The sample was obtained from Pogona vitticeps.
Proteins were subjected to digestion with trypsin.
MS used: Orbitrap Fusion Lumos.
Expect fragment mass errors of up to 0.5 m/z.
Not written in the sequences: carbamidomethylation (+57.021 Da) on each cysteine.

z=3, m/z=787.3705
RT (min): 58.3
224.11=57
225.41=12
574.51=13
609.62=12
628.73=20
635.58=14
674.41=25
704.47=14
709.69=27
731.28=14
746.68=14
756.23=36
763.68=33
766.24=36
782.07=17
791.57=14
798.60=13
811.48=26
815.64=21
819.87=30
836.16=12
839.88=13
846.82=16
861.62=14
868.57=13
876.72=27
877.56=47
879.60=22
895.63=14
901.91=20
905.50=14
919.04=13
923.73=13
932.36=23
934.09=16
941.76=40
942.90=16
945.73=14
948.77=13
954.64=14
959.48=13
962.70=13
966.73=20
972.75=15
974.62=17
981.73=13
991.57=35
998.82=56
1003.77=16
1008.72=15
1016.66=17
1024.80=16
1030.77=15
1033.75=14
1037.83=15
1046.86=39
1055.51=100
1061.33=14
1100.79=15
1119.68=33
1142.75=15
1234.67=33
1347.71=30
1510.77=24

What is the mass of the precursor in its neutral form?
Multiplying (m/z − 1.00728) by 3 gives a neutral mass of 2359.090 Da.

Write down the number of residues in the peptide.
Residue count: 18.

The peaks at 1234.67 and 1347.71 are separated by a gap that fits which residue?
The match is leucine or isoleucine (L/I): gap 113.04, residue mass 113.08.

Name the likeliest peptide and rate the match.
1. SYNDELQYLDKIDKNCWR, probability 99%

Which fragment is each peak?
y16++ (1055.51), y15++ (998.82), y11++ (756.23), y7 (991.57), y8 (1119.68), y9 (1234.67), y10 (1347.71), y12++ (819.87), y13++ (876.72), y10++ (674.41), y11 (1510.77), y7-NH3 (974.62)

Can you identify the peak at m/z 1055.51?
It is y16++ at m/z 1055.51: the last 16 residues (NDELQYLDKIDKNCWR), charge 2+.